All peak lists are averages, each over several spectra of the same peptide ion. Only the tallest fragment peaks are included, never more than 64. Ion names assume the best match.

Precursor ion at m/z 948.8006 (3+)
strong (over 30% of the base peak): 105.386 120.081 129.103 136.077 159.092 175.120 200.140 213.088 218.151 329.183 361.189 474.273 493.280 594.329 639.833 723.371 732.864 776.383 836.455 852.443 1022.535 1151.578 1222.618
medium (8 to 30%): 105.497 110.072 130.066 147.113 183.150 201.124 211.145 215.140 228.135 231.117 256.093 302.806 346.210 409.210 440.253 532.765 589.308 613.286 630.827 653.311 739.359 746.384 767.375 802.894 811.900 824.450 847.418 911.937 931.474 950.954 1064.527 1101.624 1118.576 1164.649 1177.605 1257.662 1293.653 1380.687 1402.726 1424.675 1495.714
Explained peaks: y1 +K (147.113), y2 +A (218.151), y3 +Q (346.210), y4 +F (493.280), y5 +T (594.329), y6 +E (723.371), y7 +L (836.455), y8 +W (1022.535), y9 +E (1151.578), y10 +A (1222.618), y11 +A (1293.653), y12 +S (1380.687), y13 +D (1495.714), b2 +AK (200.140), b3 +E (329.183), b6 +LC[Carbamidomethyl]H (739.359), b7 +L (852.443), b9 +PD (1064.527), b9^2+ (532.765), b10 +L (1177.605), b10^2+ (589.308), b11^2+ +T (639.833), b13^2+ +AD (732.864), b14^2+ +S (776.383), b15^2+ +A (811.900), b16^2+ +A (847.418), b17^2+ +E (911.937), y1-18 (129.103), y2-17 (201.124), b11-18^2+ (630.827), b14-18^2+ (767.375), b15-18^2+ (802.894), a7 (824.450), int LP-28 (183.150), int LP (211.145), int PD (213.088), int LT (215.140), int PDLTAD (613.286), imm(H) (110.072), imm(F) (120.081), imm(W) (159.092)
First choice: AKELC[Carbamidomethyl]HLPDLTADSAAEWLETFQAK
Estimated probability: 0.99
Modifications: carbamidomethylation on C5
Molecular formula: C126H194N32O41S
Calculated monoisotopic mass: 2843.3800 Da
Matched intensity: 75%

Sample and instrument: The sample under study is from Escherichia coli. The method of fragmentation was HCD.